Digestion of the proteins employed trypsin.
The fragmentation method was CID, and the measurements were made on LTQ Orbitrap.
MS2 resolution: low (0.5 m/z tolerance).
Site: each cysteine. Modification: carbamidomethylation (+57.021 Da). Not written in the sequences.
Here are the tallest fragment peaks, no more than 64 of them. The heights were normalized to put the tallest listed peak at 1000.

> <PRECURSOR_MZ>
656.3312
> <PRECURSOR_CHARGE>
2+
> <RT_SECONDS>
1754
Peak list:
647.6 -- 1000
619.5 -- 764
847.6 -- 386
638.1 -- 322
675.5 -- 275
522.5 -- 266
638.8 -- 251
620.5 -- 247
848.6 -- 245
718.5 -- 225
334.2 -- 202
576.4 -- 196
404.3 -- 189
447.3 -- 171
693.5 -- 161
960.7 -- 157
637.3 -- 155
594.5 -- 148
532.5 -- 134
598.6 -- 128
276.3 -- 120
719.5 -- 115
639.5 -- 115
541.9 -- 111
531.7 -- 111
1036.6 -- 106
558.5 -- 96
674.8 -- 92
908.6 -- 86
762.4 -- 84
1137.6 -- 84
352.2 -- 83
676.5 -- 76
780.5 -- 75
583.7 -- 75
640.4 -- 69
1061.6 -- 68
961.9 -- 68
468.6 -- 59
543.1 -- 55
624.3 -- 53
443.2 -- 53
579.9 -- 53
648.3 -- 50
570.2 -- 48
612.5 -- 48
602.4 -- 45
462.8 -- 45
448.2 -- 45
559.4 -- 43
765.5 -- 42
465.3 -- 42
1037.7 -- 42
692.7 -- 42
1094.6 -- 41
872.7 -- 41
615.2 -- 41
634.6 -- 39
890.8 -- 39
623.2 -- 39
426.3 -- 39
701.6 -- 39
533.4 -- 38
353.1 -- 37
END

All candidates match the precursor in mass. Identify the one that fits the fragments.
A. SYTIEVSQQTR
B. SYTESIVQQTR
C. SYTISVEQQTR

A

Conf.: high
Assignments: y2 at 276.3, y3 at 404.3, y4 at 532.5, y5 at 619.5, y6 at 718.5, y7 at 847.6, y8 at 960.7, y9 at 1061.6, b3 at 352.2, b4 at 465.3, b5 at 594.5, b6 at 693.5, b7 at 780.5, b8 at 908.6, b9 at 1036.6, b10 at 1137.6, y5-NH3 at 602.4, b3-H2O at 334.2, b4-H2O at 447.3, b5-H2O at 576.4, b6-H2O at 675.5, precursor-H2O^2 at 647.6, b4-H2O+i at 448.2, y4+i at 533.4, y5+i at 620.5, b6-H2O+i at 676.5, y6+i at 719.5, y7+i at 848.6, b9+i at 1037.7